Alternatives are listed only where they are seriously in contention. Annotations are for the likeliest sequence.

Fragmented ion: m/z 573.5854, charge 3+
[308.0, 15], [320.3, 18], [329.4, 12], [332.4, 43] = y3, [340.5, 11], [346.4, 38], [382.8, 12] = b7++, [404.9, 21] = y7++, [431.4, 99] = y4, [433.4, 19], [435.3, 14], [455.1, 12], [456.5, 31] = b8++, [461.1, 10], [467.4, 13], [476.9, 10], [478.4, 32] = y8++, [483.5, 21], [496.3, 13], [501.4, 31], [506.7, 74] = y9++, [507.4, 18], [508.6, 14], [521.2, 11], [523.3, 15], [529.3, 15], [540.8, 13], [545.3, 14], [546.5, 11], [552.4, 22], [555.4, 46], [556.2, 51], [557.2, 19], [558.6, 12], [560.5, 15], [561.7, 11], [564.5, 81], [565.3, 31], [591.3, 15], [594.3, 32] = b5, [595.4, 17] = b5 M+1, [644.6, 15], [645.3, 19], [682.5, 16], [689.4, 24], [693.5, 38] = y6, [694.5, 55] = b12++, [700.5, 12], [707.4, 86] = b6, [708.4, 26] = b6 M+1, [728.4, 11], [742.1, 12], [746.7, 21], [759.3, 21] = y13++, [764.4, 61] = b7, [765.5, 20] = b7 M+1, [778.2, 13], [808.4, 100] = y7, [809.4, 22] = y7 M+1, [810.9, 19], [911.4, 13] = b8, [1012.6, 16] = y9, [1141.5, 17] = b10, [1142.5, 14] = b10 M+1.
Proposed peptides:
- AMM[+15.9949]DEIGFDDFVNAK [0.65]
- AM[+15.9949]MDEIGFDDFVNAK [0.30]
Measured neutral mass: 1717.734 Da

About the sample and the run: The study covers Bathymodiolus thermophilus and Bathymodiolus azoricus. Recorded for this sample: material: gill tissue. Proteins were subjected to digestion with trypsin. Low-resolution MS/MS; allow 0.5 m/z on fragment masses.